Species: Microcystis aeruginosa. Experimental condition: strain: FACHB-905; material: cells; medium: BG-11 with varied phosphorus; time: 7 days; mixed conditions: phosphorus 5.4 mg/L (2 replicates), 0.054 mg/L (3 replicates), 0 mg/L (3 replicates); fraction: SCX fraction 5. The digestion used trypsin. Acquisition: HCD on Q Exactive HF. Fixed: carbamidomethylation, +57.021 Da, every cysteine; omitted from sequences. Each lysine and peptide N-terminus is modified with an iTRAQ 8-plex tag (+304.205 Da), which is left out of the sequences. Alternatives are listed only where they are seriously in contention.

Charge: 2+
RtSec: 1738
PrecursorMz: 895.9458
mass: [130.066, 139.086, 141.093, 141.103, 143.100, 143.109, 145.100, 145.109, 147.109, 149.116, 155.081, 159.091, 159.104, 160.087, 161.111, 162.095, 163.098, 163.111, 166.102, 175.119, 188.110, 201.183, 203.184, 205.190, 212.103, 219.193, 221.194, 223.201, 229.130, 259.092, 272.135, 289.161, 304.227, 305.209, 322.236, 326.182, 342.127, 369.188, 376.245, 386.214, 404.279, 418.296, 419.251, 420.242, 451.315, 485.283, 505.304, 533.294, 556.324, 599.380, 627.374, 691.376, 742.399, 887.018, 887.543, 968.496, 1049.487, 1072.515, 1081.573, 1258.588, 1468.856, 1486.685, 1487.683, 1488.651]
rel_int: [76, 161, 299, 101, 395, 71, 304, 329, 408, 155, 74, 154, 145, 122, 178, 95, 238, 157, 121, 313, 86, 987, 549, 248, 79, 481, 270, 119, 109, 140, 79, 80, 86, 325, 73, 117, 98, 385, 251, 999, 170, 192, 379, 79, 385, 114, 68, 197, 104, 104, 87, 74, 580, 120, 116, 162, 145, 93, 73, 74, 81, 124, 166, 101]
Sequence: NNWNTDWAVPGGR [0.99]
Mods: only the fixed ones
Theoretical neutral mass: 1789.8803 Da
Precursor mass error: -1.8 ppm
Intensity explained: 30%
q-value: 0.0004
Taxon: Microcystis aeruginosa
Neutral mass: 1789.877 Da
Identified fragments: {"W immonium": 159.09, "y1": 175.12, "internal-PGG": 212.10, "y3-NH3": 272.14, "y3": 289.16, "y4-NH3": 369.19, "y4": 386.21, "b1": 419.25, "y5": 485.28, "a2": 505.30, "b2": 533.29, "y6": 556.32, "a3": 691.38, "y7": 742.40, "b6": 1049.49, "y10": 1072.52, "y11": 1258.59}